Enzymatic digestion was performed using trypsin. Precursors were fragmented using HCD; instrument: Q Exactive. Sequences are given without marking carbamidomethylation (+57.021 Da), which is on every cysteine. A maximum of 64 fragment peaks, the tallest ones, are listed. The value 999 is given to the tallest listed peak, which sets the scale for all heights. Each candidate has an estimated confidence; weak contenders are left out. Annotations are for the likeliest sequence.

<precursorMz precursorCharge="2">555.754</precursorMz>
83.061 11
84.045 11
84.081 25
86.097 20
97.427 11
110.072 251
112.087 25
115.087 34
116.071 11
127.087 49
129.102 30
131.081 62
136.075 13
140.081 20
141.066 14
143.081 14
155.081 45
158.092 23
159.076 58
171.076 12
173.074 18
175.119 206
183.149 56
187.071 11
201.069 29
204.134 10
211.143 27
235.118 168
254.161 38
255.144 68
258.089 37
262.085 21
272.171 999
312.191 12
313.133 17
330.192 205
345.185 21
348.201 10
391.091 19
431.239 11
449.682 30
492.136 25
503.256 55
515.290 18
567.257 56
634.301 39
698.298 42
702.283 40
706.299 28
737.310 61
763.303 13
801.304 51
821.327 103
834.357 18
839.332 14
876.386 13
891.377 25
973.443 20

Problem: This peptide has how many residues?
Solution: 9 amino acid residues.

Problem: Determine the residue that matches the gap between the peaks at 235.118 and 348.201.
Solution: Subtraction gives 113.083, which matches the residue mass of leucine or isoleucine (L/I) (113.084).

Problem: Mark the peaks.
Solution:
175.12 → y1 +R
272.17 → y2 +P
763.30 → y6
876.39 → y7 +L
973.44 → y8 +P
235.12 → b2 +HP
348.20 → b3 +L
839.33 → b7
158.09 → y1-NH3
254.16 → y2-H2O
255.14 → y2-NH3
330.19 → b3-H2O
431.24 → b4-H2O
706.30 → b6-H2O
821.33 → b7-H2O
183.15 → int(PL-CO)
211.14 → int(PL)
262.09 → int(TC)
312.19 → int(PLT)
391.09 → int(CDD)
492.14 → int(TCDD)
86.10 → immonium L/I
110.07 → immonium H
112.09 → immonium R-NH3

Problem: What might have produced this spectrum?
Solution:
1. HPLTCDDPR 99%